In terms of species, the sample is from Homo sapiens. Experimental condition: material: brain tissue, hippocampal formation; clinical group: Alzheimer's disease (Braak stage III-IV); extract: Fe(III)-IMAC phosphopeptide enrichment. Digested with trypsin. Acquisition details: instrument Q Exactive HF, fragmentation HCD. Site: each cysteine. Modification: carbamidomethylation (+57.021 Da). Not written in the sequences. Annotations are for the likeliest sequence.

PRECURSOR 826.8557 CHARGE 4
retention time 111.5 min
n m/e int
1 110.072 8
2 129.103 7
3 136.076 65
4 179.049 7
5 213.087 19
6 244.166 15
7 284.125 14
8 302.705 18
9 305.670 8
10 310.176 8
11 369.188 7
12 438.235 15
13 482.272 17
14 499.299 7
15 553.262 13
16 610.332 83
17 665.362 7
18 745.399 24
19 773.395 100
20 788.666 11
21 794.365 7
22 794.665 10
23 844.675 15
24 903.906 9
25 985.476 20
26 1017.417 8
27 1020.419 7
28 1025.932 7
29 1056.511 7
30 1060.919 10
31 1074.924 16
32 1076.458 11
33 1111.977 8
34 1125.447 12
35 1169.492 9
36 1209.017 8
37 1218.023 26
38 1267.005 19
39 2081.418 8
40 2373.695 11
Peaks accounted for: 310.176 y2 | 438.235 y4 | 665.362 y6 | 844.675 y22+++ | 369.188 b3 | 482.272 b4 | 610.332 b5 | 305.670 b5++ | 773.395 b6 | 985.476 b8 | 1056.511 b9 | 794.665 b20+++ | 129.103 y1-H2O | 745.399 a6 | 213.087 int. PD | 284.125 int. PDA | 110.072 immonium H | 136.076 immonium Y
Putative peptide: RPDIQYPDATDEDITSHMES(ph)EELNGAYK
Probability correct: 40%
Could also be: RPDIQYPDATDEDITS(ph)HMESEELNGAYK (25%); RPDIQYPDATDEDIT(ph)SHMESEELNGAYK (10%); RPDIQYPDAT(ph)DEDITSHMESEELNGAYK (10%)
Same sequence; the site is what is uncertain.
Taxon: Homo sapiens